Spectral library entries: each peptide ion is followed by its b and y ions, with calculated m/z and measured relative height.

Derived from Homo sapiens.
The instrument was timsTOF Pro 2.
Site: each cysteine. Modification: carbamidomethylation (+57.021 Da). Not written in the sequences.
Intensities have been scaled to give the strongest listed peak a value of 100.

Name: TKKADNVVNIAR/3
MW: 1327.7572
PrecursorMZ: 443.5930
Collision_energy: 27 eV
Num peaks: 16
246.156 16 y2
272.658 70 b5(2+)
359.240 39 y3
393.235 71 y7(2+)
429.282 14 b4
473.283 52 y4
485.769 28 b9(2+)
486.267 16 y9(2+)
542.311 17 b10(2+)
544.309 40 b5
550.315 16 y10(2+)
572.352 100 y5
614.362 8 y11(2+)
658.352 16 b6
757.420 20 b7
900.490 7 y8

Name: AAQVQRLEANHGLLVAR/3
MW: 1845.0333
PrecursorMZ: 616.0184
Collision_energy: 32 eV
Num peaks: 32
271.140 47 b3
327.688 32 b6(2+)
345.224 32 y3
370.208 23 b4
383.240 29 y7(2+)
384.230 15 b7(2+)
440.262 24 y8(2+)
448.751 27 b8(2+)
458.309 67 y4
484.270 24 b9(2+)
498.267 28 b5
541.291 29 b10(2+)
571.393 55 y5
596.844 20 y11(2+)
609.821 62 b11(2+)
628.414 100 y6
638.331 46 b12(2+)
654.368 12 b6
674.894 12 y12(2+)
694.873 23 b13(2+)
738.923 34 y13(2+)
751.415 15 b14(2+)
765.473 29 y7
767.452 31 b7
788.458 15 y14(2+)
852.487 46 y15(2+)
879.516 20 y8
888.005 20 y16(2+)
896.495 29 b8
950.553 15 y9
1079.596 5 y10
1081.575 70 b10

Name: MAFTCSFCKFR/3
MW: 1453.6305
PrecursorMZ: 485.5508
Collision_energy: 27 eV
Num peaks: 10
450.282 100 y3
502.726 60 y7(2+)
553.250 27 y8(2+)
610.313 49 y4
626.784 33 y9(2+)
662.302 33 y10(2+)
757.381 85 y5
844.413 30 y6
1004.444 29 y7
1105.492 33 y8

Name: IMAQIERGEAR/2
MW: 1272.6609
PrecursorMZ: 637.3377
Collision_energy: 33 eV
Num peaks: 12
245.132 98 b2
246.156 14 y2
316.169 47 b3
432.220 100 y4
444.228 29 b4
588.321 59 y5
717.364 25 y6
830.448 13 y7
842.455 30 b7
1028.519 75 b9
1029.544 17 y9
1099.556 42 b10

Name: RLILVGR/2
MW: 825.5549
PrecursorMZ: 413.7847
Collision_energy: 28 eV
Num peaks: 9
270.192 7 b2
331.209 16 y3
383.277 39 b3
444.293 18 y4
496.361 25 b4
557.377 24 y5
595.429 20 b5
652.450 27 b6
670.461 100 y6

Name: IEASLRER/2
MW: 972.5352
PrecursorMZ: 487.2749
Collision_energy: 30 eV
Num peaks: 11
243.134 82 b2
304.162 88 y2
314.171 17 b3
401.203 51 b4
460.263 55 y3
573.347 48 y4
660.379 80 y5
670.388 100 b6
731.416 42 y6
799.431 35 b7
860.458 38 y7

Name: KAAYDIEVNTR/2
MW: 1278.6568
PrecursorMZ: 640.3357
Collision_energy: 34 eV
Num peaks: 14
271.176 52 b3
390.210 44 y3
434.240 26 b4
489.278 65 y4
549.267 66 b5
618.321 40 y5
662.351 76 b6
731.405 66 y6
791.393 52 b7
846.432 80 y7
1009.495 100 y8
1080.532 59 y9
1105.552 35 b10
1151.569 31 y10

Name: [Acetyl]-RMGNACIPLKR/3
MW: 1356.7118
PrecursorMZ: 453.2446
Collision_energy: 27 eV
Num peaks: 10
257.179 49 y4(2+)
303.214 35 y2
313.721 31 y5(2+)
366.649 20 b6(2+)
416.298 27 y3
513.351 100 y4
572.261 15 b5
626.435 17 y5
732.292 13 b6
845.376 5 b7